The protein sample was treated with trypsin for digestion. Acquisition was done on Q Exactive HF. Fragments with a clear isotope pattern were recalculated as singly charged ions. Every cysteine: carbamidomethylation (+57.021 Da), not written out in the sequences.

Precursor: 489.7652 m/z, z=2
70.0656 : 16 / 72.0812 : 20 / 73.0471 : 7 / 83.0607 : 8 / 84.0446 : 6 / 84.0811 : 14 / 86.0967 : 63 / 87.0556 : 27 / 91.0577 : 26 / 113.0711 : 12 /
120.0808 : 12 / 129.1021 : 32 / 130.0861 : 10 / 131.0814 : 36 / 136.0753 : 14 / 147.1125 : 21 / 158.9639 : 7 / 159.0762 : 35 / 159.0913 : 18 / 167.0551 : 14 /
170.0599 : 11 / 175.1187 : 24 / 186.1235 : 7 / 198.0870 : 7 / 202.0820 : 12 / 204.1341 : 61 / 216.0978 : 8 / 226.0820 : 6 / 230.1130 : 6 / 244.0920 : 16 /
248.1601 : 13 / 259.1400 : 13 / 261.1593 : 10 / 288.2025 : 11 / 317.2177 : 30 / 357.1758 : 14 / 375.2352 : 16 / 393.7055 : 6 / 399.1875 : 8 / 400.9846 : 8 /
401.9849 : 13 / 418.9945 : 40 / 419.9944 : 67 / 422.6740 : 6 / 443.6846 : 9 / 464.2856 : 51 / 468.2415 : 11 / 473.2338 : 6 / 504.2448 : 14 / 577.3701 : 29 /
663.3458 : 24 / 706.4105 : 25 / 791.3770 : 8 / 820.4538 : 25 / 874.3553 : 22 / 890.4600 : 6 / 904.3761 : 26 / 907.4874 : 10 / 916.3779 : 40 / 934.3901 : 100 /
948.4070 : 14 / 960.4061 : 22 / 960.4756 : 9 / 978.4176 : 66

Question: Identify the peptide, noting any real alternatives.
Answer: ASNEIFIGK - confident

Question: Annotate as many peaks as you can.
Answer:
Imm-E-H2O 84.0446
Imm-K-NH3 84.0811
Imm-L/I 86.0967
Imm-N 87.0556
Imm-F 120.0808
y1-H2O+ 129.1021
y1-NH3+ 130.0861
a2+ 131.0814
y1+ 147.1125
b2+ 159.0762
y2-H2O+ 186.1235
y2+ 204.1341
y3+ 317.2177
int NEI 357.1758
y4+ 464.2856
int NEIF 504.2448
y5+ 577.3701
y6+ 706.4105
y7+ 820.4538
y8-NH3+ 890.4600
y8+ 907.4874

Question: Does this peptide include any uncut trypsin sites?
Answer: No missed cleavages.

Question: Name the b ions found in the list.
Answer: b2.

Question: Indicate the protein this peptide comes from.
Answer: DNA/RNA-binding protein Alba (albA, A0A060HMU9), residues 13 to 21.

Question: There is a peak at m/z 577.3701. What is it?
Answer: m/z 577.3701 is due to y5+, that is, the last 5 residues (IFIGK), charge 1+.